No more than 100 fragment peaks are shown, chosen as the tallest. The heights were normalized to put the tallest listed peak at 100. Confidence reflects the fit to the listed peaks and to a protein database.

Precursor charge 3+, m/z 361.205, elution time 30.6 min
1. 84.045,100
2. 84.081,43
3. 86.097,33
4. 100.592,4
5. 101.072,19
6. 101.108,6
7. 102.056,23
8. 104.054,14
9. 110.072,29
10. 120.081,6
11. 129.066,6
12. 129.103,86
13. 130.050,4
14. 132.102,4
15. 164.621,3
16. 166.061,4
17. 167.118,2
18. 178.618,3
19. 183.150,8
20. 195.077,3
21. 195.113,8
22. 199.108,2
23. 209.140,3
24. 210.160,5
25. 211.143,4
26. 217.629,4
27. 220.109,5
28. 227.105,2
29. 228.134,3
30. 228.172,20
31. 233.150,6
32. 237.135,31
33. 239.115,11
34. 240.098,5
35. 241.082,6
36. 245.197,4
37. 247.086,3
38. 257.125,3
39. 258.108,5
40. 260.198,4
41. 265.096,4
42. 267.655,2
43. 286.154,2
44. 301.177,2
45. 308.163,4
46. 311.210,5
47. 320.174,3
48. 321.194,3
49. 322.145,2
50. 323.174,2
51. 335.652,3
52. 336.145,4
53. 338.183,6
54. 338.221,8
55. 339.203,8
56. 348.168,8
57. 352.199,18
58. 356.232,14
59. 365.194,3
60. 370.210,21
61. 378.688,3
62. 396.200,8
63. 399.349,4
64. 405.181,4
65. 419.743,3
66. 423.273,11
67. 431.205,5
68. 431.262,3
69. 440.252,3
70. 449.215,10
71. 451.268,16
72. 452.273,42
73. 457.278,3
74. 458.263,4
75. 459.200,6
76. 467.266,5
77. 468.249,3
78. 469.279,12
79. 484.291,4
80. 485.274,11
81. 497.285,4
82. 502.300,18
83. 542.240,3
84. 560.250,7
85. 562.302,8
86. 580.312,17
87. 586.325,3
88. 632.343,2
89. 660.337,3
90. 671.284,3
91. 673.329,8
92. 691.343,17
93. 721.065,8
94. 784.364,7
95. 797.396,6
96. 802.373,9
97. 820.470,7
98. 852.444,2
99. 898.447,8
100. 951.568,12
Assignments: 132.102 = y1 +L | 233.150 = y2 +T | 370.210 = y3 +H | 469.279 = y4 +V | 228.172 = b2 +KV | 356.232 = b3 +Q | 178.618 = b3^2+ | 485.274 = b4 +E | 352.199 = y3-18 | 451.268 = y4-18 | 580.312 = y5-17 | 210.160 = b2-18 | 211.143 = b2-17 | 338.221 = b3-18 | 339.203 = b3-17 | 467.266 = b4-18 | 468.249 = b4-17 | 101.108 = a1 | 457.278 = a4 | 320.174 = internal VHT-18 | 338.183 = internal VHT | 365.194 = internal QVH | 84.045 = immonium E-18 | 84.081 = immonium K-17 | 86.097 = immonium L/I | 101.072 = immonium Q | 102.056 = immonium E | 110.072 = immonium H
Putative peptide: KVQEQVHTL
Estimated probability: 0.99
PTMs: none | Molecular formula: C47H80N14O15 | Calculated mass: 1080.5928 Da | Share of listed intensity explained: 46% | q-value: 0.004 | Organism: Homo sapiens | Neutral mass: 1080.593 Da

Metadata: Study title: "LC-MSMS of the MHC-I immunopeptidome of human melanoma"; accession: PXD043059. The sample was obtained from Homo sapiens. Enzyme field: none; sample not digested. Data were collected on orbitrap.